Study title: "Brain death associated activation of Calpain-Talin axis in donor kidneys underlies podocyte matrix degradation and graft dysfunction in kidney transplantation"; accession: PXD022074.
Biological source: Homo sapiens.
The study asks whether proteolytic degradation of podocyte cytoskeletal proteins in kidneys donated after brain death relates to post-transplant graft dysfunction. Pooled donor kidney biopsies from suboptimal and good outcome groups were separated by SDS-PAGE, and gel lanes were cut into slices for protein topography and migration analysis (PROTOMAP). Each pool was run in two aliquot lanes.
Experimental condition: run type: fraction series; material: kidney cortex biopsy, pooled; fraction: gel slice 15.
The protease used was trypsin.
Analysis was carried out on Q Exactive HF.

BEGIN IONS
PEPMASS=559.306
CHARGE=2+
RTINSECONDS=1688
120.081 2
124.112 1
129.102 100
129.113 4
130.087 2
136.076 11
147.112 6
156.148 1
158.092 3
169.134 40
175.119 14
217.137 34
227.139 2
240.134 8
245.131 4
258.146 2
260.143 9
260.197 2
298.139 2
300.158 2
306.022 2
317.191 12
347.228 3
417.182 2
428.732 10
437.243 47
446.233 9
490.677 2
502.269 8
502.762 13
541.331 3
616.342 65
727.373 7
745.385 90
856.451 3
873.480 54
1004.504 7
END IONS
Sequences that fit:
1. LMKEGLEAAR: high
Modifications: none
Theoretical neutral mass: 1116.5961 Da
Backbone bonds with an ion: 7 of 9
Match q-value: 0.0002
Protein match: Betaine--homocysteine S-methyltransferase 1 (BHMT, Q93088)
Position in protein: 230-239
Organism: Homo sapiens
Measured neutral mass: 1116.597 Da
Residues the ladder does not order: G5-L6
Annotated peaks: 175.119 (y1); 317.191 (y3); 446.233 (y4); 616.342 (y6); 745.385 (y7); 873.480 (y8); 437.243 (y8++); 1004.504 (y9); 502.762 (y9++); 245.131 (b2); 502.269 (b4); 158.092 (y1-NH3); 300.158 (y6-NH3++); 727.373 (y7-H2O); 856.451 (y8-NH3); 428.732 (y8-NH3++); 217.137 (a2); 240.134 (internal KE-H2O); 258.146 (internal KE); 260.143 (internal MK); 129.113 (R immonium)